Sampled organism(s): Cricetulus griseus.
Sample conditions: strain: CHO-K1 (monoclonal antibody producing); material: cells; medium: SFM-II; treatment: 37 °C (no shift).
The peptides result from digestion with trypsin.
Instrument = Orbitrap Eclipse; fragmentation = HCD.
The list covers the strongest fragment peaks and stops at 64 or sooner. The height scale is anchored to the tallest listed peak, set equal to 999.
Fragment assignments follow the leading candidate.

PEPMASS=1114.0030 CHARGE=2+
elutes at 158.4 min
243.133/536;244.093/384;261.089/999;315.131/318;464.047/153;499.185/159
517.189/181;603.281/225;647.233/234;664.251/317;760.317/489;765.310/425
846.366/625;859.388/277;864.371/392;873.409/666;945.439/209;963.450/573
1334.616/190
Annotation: internal-LE at 243.133; b2 at 244.093; y2-H2O at 261.089; b3 at 315.131; b5-H2O at 499.185; b5 at 517.189; b6-NH3 at 647.233; b6 at 664.251; b7 at 765.310; b8-H2O at 846.366; b8 at 864.371; b9-H2O at 945.439; b9 at 963.450; b12 at 1334.616
Top candidate: DQASDFTVVLEEMEQLLEM - 90%
Elemental formula: C95H151N21O36S2
Calculated monoisotopic mass: 2226.0072 Da
Explained intensity: 75%